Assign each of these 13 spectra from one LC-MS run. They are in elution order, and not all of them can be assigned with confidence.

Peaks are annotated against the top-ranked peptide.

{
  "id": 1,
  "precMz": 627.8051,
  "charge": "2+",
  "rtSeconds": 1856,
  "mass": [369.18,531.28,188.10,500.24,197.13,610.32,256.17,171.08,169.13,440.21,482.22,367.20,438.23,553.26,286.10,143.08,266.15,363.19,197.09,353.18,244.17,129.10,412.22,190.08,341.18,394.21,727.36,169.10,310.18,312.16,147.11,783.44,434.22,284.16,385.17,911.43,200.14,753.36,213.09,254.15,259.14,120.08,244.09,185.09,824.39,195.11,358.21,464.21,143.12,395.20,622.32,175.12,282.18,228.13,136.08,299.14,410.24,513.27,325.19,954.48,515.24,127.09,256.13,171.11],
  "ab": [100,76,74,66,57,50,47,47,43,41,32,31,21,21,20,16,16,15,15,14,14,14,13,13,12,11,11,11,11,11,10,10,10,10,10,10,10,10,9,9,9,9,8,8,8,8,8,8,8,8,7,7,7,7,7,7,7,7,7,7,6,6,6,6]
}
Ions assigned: 147.11 (y1+); 244.17 (y2+); 358.21 (y3+); 622.32 (y5+); 753.36 (y6+); 824.39 (y7+); 911.43 (y8+); 129.10 (y1-H2O+); 341.18 (y3-NH3+); 213.09 (b2-H2O+); 136.08 (imm(Y))
Ranked matches:
1) ETLSAMTYNPK, probable
Calculated monoisotopic mass: 1253.5962 Da
Bond coverage: 7 of 10
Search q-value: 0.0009
Protein's organism: Mus musculus
Precursor neutral mass: 1253.596 Da

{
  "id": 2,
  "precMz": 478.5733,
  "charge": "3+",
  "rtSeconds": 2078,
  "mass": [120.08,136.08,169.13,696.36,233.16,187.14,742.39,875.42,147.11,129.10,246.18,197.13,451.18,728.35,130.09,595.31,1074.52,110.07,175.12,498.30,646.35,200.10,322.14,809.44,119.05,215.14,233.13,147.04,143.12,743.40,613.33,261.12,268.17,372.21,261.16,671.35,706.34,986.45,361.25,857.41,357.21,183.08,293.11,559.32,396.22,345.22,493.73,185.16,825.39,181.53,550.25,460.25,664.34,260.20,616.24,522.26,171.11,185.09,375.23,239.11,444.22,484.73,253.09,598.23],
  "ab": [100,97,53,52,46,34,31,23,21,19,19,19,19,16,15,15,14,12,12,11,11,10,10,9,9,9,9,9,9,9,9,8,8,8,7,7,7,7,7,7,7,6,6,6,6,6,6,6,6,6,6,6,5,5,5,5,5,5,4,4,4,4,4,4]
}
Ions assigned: 147.11 (y1+); 260.20 (y2+); 361.25 (y3+); 498.30 (y4+); 613.33 (y5+); 728.35 (y6+); 875.42 (y7+); 1074.52 (y9+); 261.12 (b2+); 129.10 (y1-H2O+); 130.09 (y1-NH3+); 857.41 (y7-H2O+); 986.45 (y8-NH3+); 493.73 (y8-NH3++); 233.13 (a2+); 143.12 (VA-CO internal); 169.13 (PV-CO internal); 171.11 (VA internal); 187.14 (TL-CO internal); 197.13 (PV internal); 200.10 (AQ internal); 215.14 (TL internal); 239.11 (HT internal); 253.09 (DH internal); 268.17 (PVA internal); 396.22 (PVAQ internal); 110.07 (imm(H)); 120.08 (imm(F)); 136.08 (imm(Y))
Ranked matches:
1) YPVAQFDDHTLK, secure
Calculated monoisotopic mass: 1432.6987 Da
Bond coverage: 9 of 11
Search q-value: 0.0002
Protein's organism: Mus musculus
Precursor neutral mass: 1432.698 Da

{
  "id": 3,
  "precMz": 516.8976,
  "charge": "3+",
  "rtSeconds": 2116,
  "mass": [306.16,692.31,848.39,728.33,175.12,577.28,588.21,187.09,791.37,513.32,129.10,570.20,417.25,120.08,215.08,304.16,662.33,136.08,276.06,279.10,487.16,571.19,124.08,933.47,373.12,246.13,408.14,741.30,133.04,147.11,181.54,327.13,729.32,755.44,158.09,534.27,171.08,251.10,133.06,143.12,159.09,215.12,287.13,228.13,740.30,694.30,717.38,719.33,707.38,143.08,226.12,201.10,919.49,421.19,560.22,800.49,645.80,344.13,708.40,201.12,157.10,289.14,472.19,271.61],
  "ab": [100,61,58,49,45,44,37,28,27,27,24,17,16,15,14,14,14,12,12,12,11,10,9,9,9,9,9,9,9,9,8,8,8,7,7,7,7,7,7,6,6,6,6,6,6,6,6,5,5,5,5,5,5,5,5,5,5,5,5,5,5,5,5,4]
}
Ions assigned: 175.12 (y1+); 304.16 (y2+); 417.25 (y3+); 577.28 (y4+); 692.31 (y5+); 791.37 (y6+); 848.39 (y7+); 373.12 (b3+); 487.16 (b4+); 588.21 (b5+); 158.09 (y1-NH3+); 287.13 (y2-NH3+); 570.20 (b5-H2O+); 740.30 (b7-H2O+); 133.04 (a1+); 560.22 (a5+); 129.10 (GV-CO internal); 157.10 (GV internal); 276.06 (DC[+57.0215] internal); 327.13 (PDN internal)
Ranked matches:
1) C[+57.0215]PDNTLGVDC[+57.0215]IER, secure
Calculated monoisotopic mass: 1547.6708 Da
Bond coverage: 10 of 12
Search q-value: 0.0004
Protein's organism: Mus musculus
Precursor neutral mass: 1547.671 Da

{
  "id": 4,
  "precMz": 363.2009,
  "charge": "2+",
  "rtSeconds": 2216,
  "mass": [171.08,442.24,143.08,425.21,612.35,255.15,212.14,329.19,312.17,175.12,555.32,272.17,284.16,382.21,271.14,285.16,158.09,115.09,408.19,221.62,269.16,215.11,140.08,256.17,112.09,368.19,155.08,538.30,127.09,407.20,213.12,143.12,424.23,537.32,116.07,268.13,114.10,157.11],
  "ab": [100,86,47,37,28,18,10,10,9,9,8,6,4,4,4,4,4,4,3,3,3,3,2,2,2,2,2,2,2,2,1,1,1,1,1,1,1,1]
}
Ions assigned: 175.12 (y1+); 272.17 (y2+); 329.19 (y3+); 157.11 (y1-H2O+); 158.09 (y1-NH3+); 255.15 (y2-NH3+); 312.17 (y3-NH3+); 112.09 (imm(R-NH3))
Ranked matches:
1) GEPLGPR, probable
Calculated monoisotopic mass: 724.3868 Da
Bond coverage: 3 of 6
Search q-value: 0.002
Protein's organism: Mus musculus
Precursor neutral mass: 724.387 Da

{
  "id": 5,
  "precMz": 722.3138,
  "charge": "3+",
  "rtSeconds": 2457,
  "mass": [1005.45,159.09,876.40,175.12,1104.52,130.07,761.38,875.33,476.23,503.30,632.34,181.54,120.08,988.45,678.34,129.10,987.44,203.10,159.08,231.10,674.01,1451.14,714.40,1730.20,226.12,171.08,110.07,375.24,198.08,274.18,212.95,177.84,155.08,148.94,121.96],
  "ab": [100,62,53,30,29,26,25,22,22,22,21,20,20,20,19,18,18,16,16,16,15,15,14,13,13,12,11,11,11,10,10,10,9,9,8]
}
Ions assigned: 175.12 (y1+); 274.18 (y2+); 375.24 (y3+); 503.30 (y4+); 632.34 (y5+); 761.38 (y6+); 876.40 (y7+); 1005.45 (y8+); 1104.52 (y9+); 231.10 (b2+); 875.33 (b8+); 987.44 (y8-H2O+); 203.10 (a2+); 159.08 (TG internal); 159.09 (imm(W))
Ranked matches:
1) TEQDETGNWVEDEEQTVR, secure
Calculated monoisotopic mass: 2163.9192 Da
Bond coverage: 11 of 17
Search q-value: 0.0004
Protein's organism: Mus musculus
Precursor neutral mass: 2163.920 Da

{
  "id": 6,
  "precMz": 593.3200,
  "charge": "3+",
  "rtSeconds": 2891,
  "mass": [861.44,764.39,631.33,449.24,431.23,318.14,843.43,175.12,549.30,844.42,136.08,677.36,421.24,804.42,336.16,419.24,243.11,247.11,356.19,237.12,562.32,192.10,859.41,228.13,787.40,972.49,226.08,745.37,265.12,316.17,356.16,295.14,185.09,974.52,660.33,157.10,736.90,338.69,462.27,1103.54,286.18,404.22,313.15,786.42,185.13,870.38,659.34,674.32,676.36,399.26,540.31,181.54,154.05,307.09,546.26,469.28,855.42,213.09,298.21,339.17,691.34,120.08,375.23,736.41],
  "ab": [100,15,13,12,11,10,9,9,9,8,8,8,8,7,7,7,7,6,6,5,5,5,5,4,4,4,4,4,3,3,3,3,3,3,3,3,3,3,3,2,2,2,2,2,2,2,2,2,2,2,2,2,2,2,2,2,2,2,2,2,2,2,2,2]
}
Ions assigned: 175.12 (y1+); 375.23 (y3+); 462.27 (y4+); 549.30 (y5+); 677.36 (y6+); 764.39 (y7+); 861.44 (y8+); 431.23 (y8++); 974.52 (y9+); 265.12 (b2+); 336.16 (b3+); 449.24 (b4+); 562.32 (b5+); 676.36 (b6+); 804.42 (b7+); 660.33 (y6-NH3+); 843.43 (y8-H2O+); 844.42 (y8-NH3+); 247.11 (b2-H2O+); 318.14 (b3-H2O+); 659.34 (b6-NH3+); 786.42 (b7-H2O+); 787.40 (b7-NH3+); 237.12 (a2+); 421.24 (a4+); 157.10 (PS-CO internal); 185.09 (PS internal); 185.13 (AI internal); 228.13 (LN internal); 243.11 (NQ internal); 286.18 (TAI internal); 295.14 (PSQ-H2O internal); 298.21 (AIL internal); 313.15 (PSQ internal); 356.19 (LNQ internal); 399.26 (TAIL internal); 469.28 (ILNQ internal); 136.08 (imm(Y))
Ranked matches:
1) YTAILNQIPSQSSSIR, secure
Calculated monoisotopic mass: 1776.9370 Da
Bond coverage: 13 of 15
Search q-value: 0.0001
Protein's organism: Mus musculus
Precursor neutral mass: 1776.938 Da
Probably co-isolated: NPEISHMLNNPDIMR [z=3] - 419.24 (y3+); 631.33 (y5+); 745.37 (y6+); 859.41 (y7+); 972.49 (y8+)

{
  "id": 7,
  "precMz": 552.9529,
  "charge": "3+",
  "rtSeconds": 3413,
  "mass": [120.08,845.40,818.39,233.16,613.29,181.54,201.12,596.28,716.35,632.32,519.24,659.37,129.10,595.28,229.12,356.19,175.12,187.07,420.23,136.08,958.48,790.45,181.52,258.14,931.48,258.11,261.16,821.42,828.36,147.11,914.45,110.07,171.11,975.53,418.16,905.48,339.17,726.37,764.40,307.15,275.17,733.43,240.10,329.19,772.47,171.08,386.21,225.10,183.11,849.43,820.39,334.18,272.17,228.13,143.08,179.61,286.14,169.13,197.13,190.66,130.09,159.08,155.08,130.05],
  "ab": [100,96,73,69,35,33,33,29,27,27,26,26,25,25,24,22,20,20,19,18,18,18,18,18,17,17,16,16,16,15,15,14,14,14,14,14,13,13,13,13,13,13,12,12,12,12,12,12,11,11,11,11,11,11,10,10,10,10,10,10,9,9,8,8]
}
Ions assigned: 147.11 (y1+); 275.17 (y2+); 519.24 (y4+); 632.32 (y5+); 818.39 (y7+); 931.48 (y8+); 356.19 (b3+); 613.29 (b5+); 726.37 (b6+); 129.10 (y1-H2O+); 130.09 (y1-NH3+); 258.14 (y2-NH3+); 386.21 (y3-H2O+); 914.45 (y8-NH3+); 240.10 (b2-NH3+); 339.17 (b3-NH3+); 595.28 (b5-H2O+); 596.28 (b5-NH3+)
Ranked matches:
1) QQVQELLGELDEQK, secure
Calculated monoisotopic mass: 1655.8366 Da
Bond coverage: 8 of 13
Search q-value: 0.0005
Protein's organism: Mus musculus
Precursor neutral mass: 1655.837 Da

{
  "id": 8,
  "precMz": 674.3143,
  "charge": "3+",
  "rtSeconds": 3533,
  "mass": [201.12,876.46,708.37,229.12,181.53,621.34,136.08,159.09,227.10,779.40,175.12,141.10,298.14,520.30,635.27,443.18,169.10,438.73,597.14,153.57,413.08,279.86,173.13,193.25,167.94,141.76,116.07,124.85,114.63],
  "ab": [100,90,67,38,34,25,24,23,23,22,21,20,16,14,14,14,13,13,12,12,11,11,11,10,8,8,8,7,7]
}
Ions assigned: 175.12 (y1+); 520.30 (y4+); 621.34 (y5+); 708.37 (y6+); 779.40 (y7+); 876.46 (y8+); 438.73 (y8++); 229.12 (b2+); 298.14 (b3-H2O+); 201.12 (a2+); 141.10 (PA-CO internal); 169.10 (PA internal); 227.10 (PE internal); 443.18 (PETD internal); 159.09 (imm(W))
Ranked matches:
1) DLSSWGGPETDPASTMTLR, probable
Calculated monoisotopic mass: 2019.9208 Da
Bond coverage: 7 of 18
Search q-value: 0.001
Protein's organism: Mus musculus
Precursor neutral mass: 2019.921 Da

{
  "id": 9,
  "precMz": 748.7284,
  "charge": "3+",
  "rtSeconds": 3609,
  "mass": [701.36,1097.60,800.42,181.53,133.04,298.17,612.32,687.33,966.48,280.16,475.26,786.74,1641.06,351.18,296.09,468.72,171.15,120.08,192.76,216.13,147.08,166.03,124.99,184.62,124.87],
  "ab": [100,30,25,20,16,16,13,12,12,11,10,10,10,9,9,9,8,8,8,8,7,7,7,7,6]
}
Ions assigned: 475.26 (y4+); 701.36 (y6+); 351.18 (y6++); 800.42 (y7+); 1097.60 (y10+); 687.33 (b7-H2O+); 280.16 (PSL-H2O internal); 298.17 (PSL internal)
Ranked matches:
1) QLSTSTSILTDPSLVPEQATR, uncertain
Precursor neutral mass: 2243.163 Da

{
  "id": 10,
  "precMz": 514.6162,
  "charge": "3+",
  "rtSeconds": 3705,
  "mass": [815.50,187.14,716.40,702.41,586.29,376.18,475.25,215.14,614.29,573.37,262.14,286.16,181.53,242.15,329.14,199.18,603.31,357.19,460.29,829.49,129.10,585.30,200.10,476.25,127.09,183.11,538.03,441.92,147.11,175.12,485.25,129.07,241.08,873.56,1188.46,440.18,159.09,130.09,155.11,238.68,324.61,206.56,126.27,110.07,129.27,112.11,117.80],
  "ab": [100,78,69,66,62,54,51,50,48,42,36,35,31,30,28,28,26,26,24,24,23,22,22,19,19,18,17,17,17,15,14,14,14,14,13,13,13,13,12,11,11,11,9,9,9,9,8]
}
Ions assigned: 147.11 (y1+); 262.14 (y2+); 376.18 (y3+); 475.25 (y4+); 603.31 (y5+); 716.40 (y6+); 829.49 (y7+); 286.16 (b2+); 357.19 (b3+); 485.25 (b4+); 614.29 (b5+); 129.10 (y1-H2O+); 130.09 (y1-NH3+); 585.30 (y5-H2O+); 586.29 (y5-NH3+); 329.14 (AQE internal); 159.09 (imm(W))
Ranked matches:
1) VWAQEVLLQVNDK, secure
Calculated monoisotopic mass: 1540.8249 Da
Bond coverage: 11 of 12
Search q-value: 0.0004
Protein's organism: Mus musculus
Precursor neutral mass: 1540.827 Da
Probably co-isolated: TLIEILATR [z=2] - 175.12 (y1+); 215.14 (b2+); 460.29 (y4+); 573.37 (y5+); 702.41 (y6+); 815.50 (y7+)

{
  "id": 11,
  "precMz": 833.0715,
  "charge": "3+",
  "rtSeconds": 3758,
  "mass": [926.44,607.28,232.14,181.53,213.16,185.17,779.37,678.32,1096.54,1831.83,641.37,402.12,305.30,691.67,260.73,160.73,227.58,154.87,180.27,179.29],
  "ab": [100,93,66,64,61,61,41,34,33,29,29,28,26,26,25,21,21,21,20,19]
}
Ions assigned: 232.14 (y2+); 607.28 (y5+); 678.32 (y6+); 779.37 (y7+); 926.44 (y8+); 1096.54 (y10+); 213.16 (b2+); 185.17 (a2+)
Ranked matches:
1) VLVNDGDVYNPNTGIFTAPYDGR, probable
Calculated monoisotopic mass: 2496.1921 Da
Bond coverage: 7 of 22
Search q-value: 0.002
Protein's organism: Mus musculus
Precursor neutral mass: 2496.193 Da

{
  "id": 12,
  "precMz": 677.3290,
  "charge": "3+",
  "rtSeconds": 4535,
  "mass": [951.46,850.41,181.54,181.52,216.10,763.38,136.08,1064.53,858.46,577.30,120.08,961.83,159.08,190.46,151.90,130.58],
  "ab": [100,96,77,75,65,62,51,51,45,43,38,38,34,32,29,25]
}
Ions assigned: 577.30 (y5+); 763.38 (y6+); 850.41 (y7+); 951.46 (y8+); 1064.53 (y9+); 159.08 (b2+); 216.10 (b3+); 136.08 (imm(Y))
Ranked matches:
1) TGGVLTYC[+57.0215]NLTSWGELMK, probable
Calculated monoisotopic mass: 2028.9649 Da
Bond coverage: 7 of 17
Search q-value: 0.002
Protein's organism: Mus musculus
Precursor neutral mass: 2028.965 Da

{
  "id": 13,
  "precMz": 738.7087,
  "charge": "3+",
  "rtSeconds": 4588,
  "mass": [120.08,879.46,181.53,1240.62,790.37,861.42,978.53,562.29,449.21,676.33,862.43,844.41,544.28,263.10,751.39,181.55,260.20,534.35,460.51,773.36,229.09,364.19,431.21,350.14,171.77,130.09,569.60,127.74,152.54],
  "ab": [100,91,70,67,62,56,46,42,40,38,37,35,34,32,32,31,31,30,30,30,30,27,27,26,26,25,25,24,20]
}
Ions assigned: 260.20 (y2+); 751.39 (y6+); 879.46 (y7+); 978.53 (y8+); 1240.62 (y10+); 350.14 (b3+); 449.21 (b4+); 562.29 (b5+); 676.33 (b6+); 790.37 (b7+); 861.42 (b8+); 130.09 (y1-NH3+); 862.43 (y7-NH3+); 544.28 (b5-H2O+); 773.36 (b7-NH3+); 229.09 (NN internal); 263.10 (DF internal); 120.08 (imm(F))
Ranked matches:
1) TM[+15.9949]TVINNAIDFVQDNYVLK, secure
Calculated monoisotopic mass: 2213.1038 Da
Bond coverage: 11 of 18
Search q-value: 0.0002
Protein's organism: Mus musculus
Precursor neutral mass: 2213.104 Da

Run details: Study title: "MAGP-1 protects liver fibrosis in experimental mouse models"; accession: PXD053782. Sample source (organism): Mus musculus. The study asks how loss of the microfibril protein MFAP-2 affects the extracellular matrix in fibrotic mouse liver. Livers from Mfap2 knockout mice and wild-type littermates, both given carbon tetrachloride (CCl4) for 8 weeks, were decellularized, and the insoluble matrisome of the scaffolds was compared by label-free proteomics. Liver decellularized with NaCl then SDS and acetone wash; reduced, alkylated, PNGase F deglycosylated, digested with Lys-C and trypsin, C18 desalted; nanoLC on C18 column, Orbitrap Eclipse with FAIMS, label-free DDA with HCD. Sample details: material: liver extracellular matrix scaffold; genotype: wild type (Mfap2+/+ littermate); treatment: carbon tetrachloride (CCl4) injection; time: 8 weeks of CCl4; extract: decellularized insoluble matrix, in-solution digest. enzyme=trypsin. These are HCD spectra.